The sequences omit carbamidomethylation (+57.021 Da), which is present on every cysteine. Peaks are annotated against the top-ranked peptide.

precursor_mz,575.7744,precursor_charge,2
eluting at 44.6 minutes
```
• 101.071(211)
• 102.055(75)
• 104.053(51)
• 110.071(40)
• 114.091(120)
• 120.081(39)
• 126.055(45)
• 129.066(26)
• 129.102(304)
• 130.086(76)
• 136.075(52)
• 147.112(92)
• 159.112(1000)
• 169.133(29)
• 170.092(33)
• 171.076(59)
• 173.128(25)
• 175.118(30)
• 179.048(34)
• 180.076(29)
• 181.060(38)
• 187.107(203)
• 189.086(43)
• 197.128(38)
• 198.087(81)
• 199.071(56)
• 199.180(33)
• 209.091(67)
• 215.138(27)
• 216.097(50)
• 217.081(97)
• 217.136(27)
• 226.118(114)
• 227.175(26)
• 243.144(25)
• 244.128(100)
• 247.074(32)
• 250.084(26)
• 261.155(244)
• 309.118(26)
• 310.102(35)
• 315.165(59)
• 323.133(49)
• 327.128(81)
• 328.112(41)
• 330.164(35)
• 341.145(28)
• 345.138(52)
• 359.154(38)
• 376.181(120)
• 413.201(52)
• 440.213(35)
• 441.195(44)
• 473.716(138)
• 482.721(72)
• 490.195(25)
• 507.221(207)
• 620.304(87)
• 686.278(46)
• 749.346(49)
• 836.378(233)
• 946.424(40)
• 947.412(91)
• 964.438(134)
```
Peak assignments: 147.112 y1 | 261.155 y2 | 376.181 y3 | 507.221 y4 | 620.304 y5 | 749.346 y6 | 836.378 y7 | 964.438 y8 | 482.721 y8++ | 187.107 b2 | 315.165 b3 | 129.102 y1-H2O | 130.086 y1-NH3 | 243.144 y2-H2O | 244.128 y2-NH3 | 359.154 y3-NH3 | 490.195 y4-NH3 | 946.424 y8-H2O | 947.412 y8-NH3 | 473.716 y8-H2O++ | 159.112 a2 | 189.086 internal SE-CO | 198.087 internal QS-H2O | 199.071 internal SE-H2O | 216.097 internal QS | 217.081 internal SE | 247.074 internal MD | 327.128 internal QSE-H2O | 330.164 internal SEI | 345.138 internal QSE | 101.071 imm(Q) | 102.055 imm(E) | 104.053 imm(M)
ID: SVQSEIMDNK
Confidence: 99%
Elemental formula: C46H79N13O19S | Monoisotopic mass: 1149.5336 Da | Precursor error: +0.6 ppm | Share of listed intensity explained: 76% | Cleavages seen: 8 of 9 | Protein: ATP synthase subunit b (Bma-asb-1, A0A0H5S422) | Position in protein: 289-298 | Order not shown by the fragments: S1-V2

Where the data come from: Species sampled: Brugia malayi. Sample conditions: material: microfilariae; time: microfilariae; treatment: PNGase F deglycosylation in 18O water; extract: total tryptic peptides (no enrichment). The proteins were cleaved with trypsin. Acquired on Q Exactive with HCD.